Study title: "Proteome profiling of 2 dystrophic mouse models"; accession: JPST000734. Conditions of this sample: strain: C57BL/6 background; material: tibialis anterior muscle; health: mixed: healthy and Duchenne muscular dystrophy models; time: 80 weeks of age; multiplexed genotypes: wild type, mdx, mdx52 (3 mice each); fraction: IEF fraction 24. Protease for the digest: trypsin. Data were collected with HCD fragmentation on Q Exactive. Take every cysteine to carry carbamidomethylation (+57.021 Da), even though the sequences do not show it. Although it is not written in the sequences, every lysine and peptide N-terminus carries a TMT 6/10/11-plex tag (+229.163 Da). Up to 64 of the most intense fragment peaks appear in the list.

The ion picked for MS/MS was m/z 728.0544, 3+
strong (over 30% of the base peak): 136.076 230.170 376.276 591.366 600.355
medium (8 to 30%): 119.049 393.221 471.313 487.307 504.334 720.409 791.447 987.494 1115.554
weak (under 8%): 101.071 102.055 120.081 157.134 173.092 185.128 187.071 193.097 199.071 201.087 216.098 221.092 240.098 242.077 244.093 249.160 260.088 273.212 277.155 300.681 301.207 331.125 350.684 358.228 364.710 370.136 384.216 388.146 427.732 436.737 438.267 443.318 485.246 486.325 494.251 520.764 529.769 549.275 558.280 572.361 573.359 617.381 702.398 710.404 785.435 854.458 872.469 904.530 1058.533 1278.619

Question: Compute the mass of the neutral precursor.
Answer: 2181.141 Da, from (m/z − 1.00728) × 3.

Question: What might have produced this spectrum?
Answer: AGLEQGSDAGYLAESQK [firm]

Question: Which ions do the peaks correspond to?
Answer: Imm-Y at 136.08; y1 at 376.28; y3 at 591.37; b4 at 600.36; intact tag at 230.17; b3 at 471.31; y2 at 504.33; b10 at 1115.55; y5 at 791.45; y4 at 720.41; y2-NH3 at 487.31; b8 at 987.49; LA internal at 185.13; b2 at 358.23; QGSD internal at 388.15; GY-CO internal at 193.10; AE internal at 201.09; b6 at 785.44; y4-H2O at 702.40; GSD-H2O internal at 242.08; LA-CO internal at 157.13; b1 at 301.21; a3 at 443.32; y6 at 904.53; YL-CO internal at 249.16; AE-CO internal at 173.09; b11 at 1278.62; GSDA internal at 331.13; b9 at 1058.53; Imm-E at 102.06; b7 at 872.47; DA internal at 187.07; GSD internal at 260.09; y3-H2O at 573.36; a4 at 572.36; GY internal at 221.09; Imm-Q at 101.07; YL internal at 277.16; y2-H2O at 486.33; DAG internal at 244.09; b5-H2O at 710.40; b7-H2O at 854.46; a1 at 273.21; SQ internal at 216.10